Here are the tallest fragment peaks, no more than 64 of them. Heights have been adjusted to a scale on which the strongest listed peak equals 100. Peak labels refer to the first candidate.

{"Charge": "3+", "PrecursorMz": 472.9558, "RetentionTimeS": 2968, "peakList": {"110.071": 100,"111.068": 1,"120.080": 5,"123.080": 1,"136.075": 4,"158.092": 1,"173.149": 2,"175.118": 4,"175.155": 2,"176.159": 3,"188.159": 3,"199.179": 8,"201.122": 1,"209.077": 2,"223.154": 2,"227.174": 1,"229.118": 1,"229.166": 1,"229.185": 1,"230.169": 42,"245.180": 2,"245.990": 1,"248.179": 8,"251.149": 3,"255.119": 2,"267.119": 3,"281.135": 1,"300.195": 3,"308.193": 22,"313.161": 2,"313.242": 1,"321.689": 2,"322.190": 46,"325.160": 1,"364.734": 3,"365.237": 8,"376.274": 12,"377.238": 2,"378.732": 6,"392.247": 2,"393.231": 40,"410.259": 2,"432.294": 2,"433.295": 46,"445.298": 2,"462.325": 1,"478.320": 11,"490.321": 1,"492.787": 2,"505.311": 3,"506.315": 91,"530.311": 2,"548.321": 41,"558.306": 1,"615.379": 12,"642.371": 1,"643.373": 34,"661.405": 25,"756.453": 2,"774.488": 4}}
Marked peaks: 376.274 is y1, 433.295 is y2, 548.321 is y3, 661.405 is y4, 774.488 is y5, 393.231 is b1, 506.315 is b2, 643.373 is b3, 322.190 is b3^2, 756.453 is b4, 378.732 is b4^2, 492.787 is b6^2, 530.311 is y3-18, 365.237 is a1, 478.320 is a2, 615.379 is a3, 199.179 is internal LL-28, 201.122 is internal LD-28, 223.154 is internal LH-28, 227.174 is internal LL, 229.118 is internal LD, 251.149 is internal LH, 110.071 is imm. H, 136.075 is imm. Y, 230.169 is intact tag
Peptide call: (+229.16)-YLHLLDGK(+229.16) [firm, 99%]
Mods: a TMT 6/10/11-plex tag on the N-terminus and a TMT 6/10/11-plex tag on K8
Formula: C61[13C]8H111N13[15N]2O16
Mass error: -6.1 ppm
Bonds covered: 7 of 7
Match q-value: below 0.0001
Protein: Leucine-rich repeat-containing protein 47 (Lrrc47, Q505F5)
Position in protein: 437-444
Order taken from the database: none

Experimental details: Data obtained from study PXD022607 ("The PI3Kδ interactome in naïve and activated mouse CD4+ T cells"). Source organism: Mus musculus. Sample details: material: CD4+ T cell blasts; extract: streptavidin affinity purification; mixed: p110δ-AviTag vs control pull-down, unstimulated vs TCR-stimulated. Proteolysis was carried out with trypsin. These are HCD spectra acquired on Q Exactive Plus.